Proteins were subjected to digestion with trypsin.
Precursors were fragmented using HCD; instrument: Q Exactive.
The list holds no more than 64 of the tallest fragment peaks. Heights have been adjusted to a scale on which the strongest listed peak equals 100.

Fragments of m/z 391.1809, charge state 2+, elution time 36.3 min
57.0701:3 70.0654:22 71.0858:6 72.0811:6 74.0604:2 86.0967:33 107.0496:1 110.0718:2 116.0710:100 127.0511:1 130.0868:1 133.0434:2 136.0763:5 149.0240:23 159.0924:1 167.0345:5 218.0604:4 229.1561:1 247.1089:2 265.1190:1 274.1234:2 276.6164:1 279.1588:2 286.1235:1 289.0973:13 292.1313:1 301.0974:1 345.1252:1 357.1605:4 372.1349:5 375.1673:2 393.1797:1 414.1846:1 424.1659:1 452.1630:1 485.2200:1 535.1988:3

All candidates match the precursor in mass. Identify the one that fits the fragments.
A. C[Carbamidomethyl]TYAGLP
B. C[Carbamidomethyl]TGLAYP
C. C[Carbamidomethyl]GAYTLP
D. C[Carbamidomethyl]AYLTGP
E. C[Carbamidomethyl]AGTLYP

Pick C, C[Carbamidomethyl]GAYTLP. Matches (b and y ions) = 2 for A, 1 for B, 5 for C, 1 for D and 2 for E.

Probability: 0.98
Fragment assignments: immonium P = 70.0654; immonium T = 74.0604; immonium L/I = 86.0967; y_1 = 116.0710; a_1 = 133.0434; immonium Y = 136.0763; b_2 = 218.0604; y_2 = 229.1561; internal YT-H2O = 247.1089; internal YT = 265.1190; b_3 = 289.0973; internal GAY = 292.1313; internal GAYT = 393.1797; a_4 = 424.1659; b_4 = 452.1630; b_5-H2O = 535.1988